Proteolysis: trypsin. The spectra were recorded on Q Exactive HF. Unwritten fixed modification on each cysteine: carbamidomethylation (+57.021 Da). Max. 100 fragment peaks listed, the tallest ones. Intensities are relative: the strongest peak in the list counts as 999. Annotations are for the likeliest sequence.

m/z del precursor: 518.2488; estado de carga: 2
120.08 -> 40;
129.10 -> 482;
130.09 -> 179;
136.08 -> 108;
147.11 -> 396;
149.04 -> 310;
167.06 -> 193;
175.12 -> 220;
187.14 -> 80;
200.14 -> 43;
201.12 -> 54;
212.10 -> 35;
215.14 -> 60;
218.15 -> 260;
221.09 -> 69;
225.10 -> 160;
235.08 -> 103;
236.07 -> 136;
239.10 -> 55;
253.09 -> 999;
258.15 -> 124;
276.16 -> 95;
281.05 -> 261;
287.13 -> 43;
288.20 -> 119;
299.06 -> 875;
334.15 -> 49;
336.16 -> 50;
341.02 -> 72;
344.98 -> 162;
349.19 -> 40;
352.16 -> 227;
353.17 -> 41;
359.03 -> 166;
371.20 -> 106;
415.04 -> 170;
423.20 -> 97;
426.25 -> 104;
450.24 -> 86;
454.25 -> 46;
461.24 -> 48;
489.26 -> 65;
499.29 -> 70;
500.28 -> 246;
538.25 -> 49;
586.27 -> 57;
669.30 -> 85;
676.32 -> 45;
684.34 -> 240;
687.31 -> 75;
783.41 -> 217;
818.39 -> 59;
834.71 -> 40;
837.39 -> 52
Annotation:
147.11	y1 +K
218.15	y2 +A
349.19	y3 +M
450.24	y4 +T
684.34	y6 +AY
783.41	y7 +V
253.09	b2 +DH
352.16	b3 +V
423.20	b4 +A
212.10	b4²⁺
586.27	b5 +Y
687.31	b6 +T
129.10	y1-H2O
130.09	y1-NH3
200.14	y2-H2O
201.12	y2-NH3
235.08	b2-H2O
334.15	b3-H2O
669.30	b6-H2O
225.10	a2
336.16	internal-AYT
136.08	imm. Y
Peptide call: DHVAYTMAK
Confidence: 99%
Elemental formula: C45H70N12O14S | Precursor mass error: -2.4 ppm | Share of listed intensity explained: 49% | Backbone bonds with an ion: 7 of 8 | Measured neutral mass: 1034.483 Da